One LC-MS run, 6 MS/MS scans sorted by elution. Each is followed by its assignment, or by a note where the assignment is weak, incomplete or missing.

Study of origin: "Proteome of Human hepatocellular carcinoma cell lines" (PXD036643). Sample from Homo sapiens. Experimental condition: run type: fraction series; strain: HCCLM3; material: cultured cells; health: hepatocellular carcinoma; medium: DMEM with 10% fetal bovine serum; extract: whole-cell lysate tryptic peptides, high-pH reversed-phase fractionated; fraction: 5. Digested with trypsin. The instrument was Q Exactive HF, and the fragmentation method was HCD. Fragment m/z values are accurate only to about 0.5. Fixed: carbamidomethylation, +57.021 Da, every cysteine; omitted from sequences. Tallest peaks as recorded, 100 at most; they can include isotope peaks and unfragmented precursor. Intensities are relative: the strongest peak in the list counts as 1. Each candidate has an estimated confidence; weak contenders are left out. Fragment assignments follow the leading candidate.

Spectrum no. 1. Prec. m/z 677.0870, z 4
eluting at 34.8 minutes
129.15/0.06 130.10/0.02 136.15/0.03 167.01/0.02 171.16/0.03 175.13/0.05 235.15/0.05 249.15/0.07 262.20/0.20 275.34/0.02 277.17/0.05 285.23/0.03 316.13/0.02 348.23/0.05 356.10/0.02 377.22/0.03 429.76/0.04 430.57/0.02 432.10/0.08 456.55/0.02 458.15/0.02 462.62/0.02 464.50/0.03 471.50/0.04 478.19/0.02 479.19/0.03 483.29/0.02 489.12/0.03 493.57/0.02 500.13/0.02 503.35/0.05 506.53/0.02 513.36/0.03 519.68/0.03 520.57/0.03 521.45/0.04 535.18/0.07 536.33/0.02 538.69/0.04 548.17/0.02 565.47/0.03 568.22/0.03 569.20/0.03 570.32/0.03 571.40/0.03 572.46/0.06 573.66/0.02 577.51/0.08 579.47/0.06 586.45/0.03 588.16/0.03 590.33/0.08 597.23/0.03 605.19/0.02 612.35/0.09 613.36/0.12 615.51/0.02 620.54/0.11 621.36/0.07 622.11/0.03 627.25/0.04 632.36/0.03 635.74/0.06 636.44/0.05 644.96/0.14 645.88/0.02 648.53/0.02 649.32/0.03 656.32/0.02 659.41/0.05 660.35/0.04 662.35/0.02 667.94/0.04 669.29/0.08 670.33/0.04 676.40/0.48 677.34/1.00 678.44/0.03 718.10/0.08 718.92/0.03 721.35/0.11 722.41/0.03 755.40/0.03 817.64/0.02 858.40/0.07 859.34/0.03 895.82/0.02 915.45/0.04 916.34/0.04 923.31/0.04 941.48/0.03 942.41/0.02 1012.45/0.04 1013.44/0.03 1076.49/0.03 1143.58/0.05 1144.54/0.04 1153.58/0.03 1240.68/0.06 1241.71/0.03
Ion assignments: y1 = 175.13; y3 = 432.10; y4 = 569.20; y9(2+) = 572.46; b10(2+) = 579.47; b11(2+) = 635.74; y11(2+) = 669.29; y12(2+) = 718.10; y18(3+) = 721.35; y6 = 755.40; b16(2+) = 895.82; y7 = 915.45; y9 = 1143.58; y9+i = 1144.54; y10 = 1240.68; y10+i = 1241.71
Proposed peptide: KTVTIENHPHLPPPPMCSVHPCR selected as M+1 - 0.99
Calculated mass: 2703.3196 Da; Bond coverage: 11 of 22; Taxon: Homo sapiens; Precursor neutral mass: 2704.319 Da (M+1 peak)

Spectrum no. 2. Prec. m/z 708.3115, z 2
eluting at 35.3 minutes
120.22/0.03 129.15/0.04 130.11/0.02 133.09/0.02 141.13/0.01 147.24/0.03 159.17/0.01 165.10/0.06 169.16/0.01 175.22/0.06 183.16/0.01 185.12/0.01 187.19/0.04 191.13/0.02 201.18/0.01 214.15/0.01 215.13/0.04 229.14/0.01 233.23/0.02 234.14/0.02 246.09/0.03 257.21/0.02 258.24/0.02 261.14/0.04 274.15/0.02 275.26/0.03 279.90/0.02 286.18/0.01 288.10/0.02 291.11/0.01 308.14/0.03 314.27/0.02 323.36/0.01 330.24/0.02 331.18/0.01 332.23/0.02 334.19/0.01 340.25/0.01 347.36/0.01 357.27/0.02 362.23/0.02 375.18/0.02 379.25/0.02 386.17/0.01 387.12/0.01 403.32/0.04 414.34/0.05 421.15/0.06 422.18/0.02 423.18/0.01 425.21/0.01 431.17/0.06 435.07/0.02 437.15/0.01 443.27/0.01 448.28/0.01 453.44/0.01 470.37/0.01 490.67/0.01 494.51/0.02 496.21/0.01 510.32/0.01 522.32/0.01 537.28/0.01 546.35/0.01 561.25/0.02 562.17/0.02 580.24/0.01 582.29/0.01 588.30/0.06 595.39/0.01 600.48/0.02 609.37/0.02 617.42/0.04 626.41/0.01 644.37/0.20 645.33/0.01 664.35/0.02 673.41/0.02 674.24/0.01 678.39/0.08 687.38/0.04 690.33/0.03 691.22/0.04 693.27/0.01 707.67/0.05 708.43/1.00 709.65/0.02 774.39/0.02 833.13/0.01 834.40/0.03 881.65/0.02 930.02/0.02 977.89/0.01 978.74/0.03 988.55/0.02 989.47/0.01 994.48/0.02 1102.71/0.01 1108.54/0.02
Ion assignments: y1-18 = 129.15; y1 = 147.24; y2-18 = 257.21; y2 = 275.26; b2 = 308.14; y3-18 = 314.27; y3 = 332.23; y4-17 = 386.17; y4 = 403.32; b3 = 422.18; b4 = 582.29; y6 = 588.30; y7 = 687.38; y8 = 834.40; y9 = 994.48; y10 = 1108.54
Proposed peptide: FCNCFVGQAGQK - 0.99
Calculated mass: 1414.6122 Da; Bond coverage: 9 of 11; Taxon: Homo sapiens; Precursor neutral mass: 1414.608 Da

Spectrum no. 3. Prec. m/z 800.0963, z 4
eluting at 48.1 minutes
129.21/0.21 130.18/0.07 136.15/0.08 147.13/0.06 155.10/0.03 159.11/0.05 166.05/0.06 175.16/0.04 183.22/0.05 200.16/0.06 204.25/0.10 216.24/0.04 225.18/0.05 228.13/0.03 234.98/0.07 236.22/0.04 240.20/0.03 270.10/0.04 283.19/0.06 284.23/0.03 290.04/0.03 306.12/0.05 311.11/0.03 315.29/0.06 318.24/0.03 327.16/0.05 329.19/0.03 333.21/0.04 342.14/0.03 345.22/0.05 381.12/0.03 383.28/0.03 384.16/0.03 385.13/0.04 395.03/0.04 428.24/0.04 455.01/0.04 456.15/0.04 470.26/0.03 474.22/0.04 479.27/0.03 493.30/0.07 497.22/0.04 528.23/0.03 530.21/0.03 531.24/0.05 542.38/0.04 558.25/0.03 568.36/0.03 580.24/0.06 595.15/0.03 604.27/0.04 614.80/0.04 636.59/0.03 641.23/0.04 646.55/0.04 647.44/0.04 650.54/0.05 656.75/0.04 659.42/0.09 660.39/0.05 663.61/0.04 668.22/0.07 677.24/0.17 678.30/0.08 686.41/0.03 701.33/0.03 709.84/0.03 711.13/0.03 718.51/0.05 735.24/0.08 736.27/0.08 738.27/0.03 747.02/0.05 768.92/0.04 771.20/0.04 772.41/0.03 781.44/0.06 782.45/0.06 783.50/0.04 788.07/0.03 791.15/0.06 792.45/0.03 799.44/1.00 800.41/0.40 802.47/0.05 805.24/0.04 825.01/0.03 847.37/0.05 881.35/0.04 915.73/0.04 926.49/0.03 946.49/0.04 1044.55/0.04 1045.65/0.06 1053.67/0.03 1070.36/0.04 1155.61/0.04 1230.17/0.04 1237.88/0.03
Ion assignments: y1-18 = 129.21; imm(Y) = 136.15; y1 = 147.13; imm(W) = 159.11; a2 = 200.16; y2 = 204.25; b2 = 228.13; y3 = 333.21; y4 = 493.30; b9(2+) = 542.38; y5 = 580.24; y6 = 677.24; y6+i = 678.30; b7 = 847.37; y8 = 881.35; b15(2+) = 915.73; b8 = 946.49; y9 = 1044.55
Proposed peptide: KVM(ox)WNTAVHSEFMHDHADYGFPSCEGK selected as M+1 - 0.90; KVMWNTAVHSEFM(ox)HDHADYGFPSCEGK selected as M+1 - 0.05
The fragments leave the site open.
Calculated mass: 3195.3637 Da; Bond coverage: 13 of 26; Taxon: Homo sapiens; Precursor neutral mass: 3196.356 Da (M+1 peak)

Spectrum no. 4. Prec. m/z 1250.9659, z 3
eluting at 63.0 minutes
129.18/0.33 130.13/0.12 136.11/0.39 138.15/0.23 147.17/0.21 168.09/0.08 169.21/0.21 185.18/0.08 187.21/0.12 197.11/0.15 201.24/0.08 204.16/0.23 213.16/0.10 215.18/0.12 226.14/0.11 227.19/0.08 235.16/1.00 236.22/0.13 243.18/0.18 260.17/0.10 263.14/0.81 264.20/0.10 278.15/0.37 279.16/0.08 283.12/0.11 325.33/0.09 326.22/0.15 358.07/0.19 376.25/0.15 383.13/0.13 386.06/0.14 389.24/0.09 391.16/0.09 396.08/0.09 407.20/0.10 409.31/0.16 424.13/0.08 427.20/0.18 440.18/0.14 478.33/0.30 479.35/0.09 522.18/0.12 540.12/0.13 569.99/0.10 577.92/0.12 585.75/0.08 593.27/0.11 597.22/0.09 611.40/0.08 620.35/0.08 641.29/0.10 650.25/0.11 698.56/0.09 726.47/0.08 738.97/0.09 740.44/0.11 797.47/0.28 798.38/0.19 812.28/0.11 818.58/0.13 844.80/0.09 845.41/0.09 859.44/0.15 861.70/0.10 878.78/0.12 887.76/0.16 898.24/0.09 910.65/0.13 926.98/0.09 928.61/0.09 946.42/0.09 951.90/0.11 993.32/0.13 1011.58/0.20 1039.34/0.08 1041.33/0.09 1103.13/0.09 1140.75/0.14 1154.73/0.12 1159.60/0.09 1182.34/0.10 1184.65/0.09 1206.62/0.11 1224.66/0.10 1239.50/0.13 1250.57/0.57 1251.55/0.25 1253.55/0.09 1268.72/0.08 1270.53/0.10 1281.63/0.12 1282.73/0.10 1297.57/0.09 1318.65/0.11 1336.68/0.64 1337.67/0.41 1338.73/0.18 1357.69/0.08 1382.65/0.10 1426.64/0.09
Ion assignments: y1-18 = 129.18; imm(Y) = 136.11; y1 = 147.17; a2 = 235.16; y2-18 = 260.17; b2 = 263.14; y2 = 278.15; b3 = 376.25; y3 = 391.16; y4 = 478.33; y4+i = 479.35; y5 = 593.27; b5 = 620.35; y6 = 740.44; y7 = 797.47; y7+i = 798.38; y15(2+) = 818.58; y8 = 910.65; y9 = 1011.58; y10 = 1140.75; y22(2+) = 1224.66; y12 = 1336.68; y12+i = 1337.67
Proposed peptide: YVLEDGPEEDRKEQIVTIGNKPVETIGFDSIMK selected as M+1 - 0.95
Calculated mass: 3748.8870 Da; Bond coverage: 16 of 32; Taxon: Homo sapiens; Precursor neutral mass: 3749.876 Da (M+1 peak)

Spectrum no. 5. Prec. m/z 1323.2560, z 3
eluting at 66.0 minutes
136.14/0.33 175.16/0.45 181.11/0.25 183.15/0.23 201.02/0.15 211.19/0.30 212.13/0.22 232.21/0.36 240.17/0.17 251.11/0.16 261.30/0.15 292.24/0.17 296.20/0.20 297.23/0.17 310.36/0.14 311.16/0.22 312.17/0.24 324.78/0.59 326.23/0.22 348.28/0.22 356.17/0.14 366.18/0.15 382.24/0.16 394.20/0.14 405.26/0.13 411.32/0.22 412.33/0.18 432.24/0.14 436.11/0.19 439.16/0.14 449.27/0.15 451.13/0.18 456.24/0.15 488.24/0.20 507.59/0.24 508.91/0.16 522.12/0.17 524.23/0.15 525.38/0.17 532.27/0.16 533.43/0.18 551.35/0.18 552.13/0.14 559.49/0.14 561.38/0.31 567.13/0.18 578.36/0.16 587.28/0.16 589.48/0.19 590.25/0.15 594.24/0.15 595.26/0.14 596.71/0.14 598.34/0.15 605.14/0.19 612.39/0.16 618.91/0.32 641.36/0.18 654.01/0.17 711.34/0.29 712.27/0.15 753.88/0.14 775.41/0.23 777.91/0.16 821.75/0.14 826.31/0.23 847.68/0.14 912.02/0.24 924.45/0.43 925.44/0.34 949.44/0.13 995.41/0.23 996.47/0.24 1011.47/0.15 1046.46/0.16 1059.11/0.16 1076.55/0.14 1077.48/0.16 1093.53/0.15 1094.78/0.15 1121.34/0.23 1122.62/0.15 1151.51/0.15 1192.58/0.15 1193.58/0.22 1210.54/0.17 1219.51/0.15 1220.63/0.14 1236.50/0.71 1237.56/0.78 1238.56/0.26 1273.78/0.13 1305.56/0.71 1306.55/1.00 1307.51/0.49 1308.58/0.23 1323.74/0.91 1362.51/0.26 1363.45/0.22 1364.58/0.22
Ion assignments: imm(Y) = 136.14; y1 = 175.16; y2 = 312.17; y3-17 = 432.24; b4 = 439.16; y3 or y7(2+) = 449.27; y4-18 = 594.24; y4 = 612.39; y10(2+) = 618.91; y5 = 711.34; y5+i = 712.27; b7 or y6 = 826.31; y8 = 1011.47; a10 = 1151.51; y10-17 = 1219.51; y10-17+i = 1220.63; y10 = 1236.50; y21(2+) = 1237.56
Proposed peptide: GSMYMQQQQPLLSTQDFNM(ox)AADIDPQNADVYHHR selected as M+2 - 0.60
Precursor neutral mass: 3966.746 Da (M+2 peak)

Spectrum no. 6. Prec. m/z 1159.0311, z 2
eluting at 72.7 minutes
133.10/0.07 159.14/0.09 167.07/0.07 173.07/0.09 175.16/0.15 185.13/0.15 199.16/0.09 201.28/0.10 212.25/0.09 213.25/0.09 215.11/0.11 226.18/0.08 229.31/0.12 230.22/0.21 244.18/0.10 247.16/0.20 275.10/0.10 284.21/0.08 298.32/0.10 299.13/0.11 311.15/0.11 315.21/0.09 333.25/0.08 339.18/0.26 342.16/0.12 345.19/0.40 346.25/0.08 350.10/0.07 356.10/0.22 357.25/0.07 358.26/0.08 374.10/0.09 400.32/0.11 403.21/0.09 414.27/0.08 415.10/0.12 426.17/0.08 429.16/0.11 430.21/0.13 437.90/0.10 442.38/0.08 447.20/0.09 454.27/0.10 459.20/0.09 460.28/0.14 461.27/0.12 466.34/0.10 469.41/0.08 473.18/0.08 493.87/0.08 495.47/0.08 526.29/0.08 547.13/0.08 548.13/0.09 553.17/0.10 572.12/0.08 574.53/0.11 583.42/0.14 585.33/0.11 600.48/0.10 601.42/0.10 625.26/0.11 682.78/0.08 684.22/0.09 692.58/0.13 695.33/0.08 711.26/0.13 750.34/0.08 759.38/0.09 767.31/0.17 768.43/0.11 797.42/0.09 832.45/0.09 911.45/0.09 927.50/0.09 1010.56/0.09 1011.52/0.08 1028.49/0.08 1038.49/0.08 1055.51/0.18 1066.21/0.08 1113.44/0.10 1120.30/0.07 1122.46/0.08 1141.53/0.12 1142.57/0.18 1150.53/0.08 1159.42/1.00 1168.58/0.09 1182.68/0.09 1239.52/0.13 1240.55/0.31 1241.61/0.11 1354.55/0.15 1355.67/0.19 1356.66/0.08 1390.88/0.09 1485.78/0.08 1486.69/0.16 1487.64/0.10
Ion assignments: y1 = 175.16; b2 = 230.22; y3 = 345.19; b4-18 = 429.16; b4-17 = 430.21; b4 = 447.20; y4 = 460.28; y7-17 = 750.34; y7 = 767.31; y7+i = 768.43; y8 = 927.50; y9-17 = 1038.49; y9 = 1055.51; y10 = 1168.58; y11 = 1239.52; y12 = 1354.55; y13 = 1485.78
Proposed peptide: DNCGVTALMDAIQCGHIDVAR selected as M+1 - 0.98
Calculated mass: 2315.0457 Da; Bond coverage: 12 of 20; Taxon: Homo sapiens; Precursor neutral mass: 2316.048 Da (M+1 peak)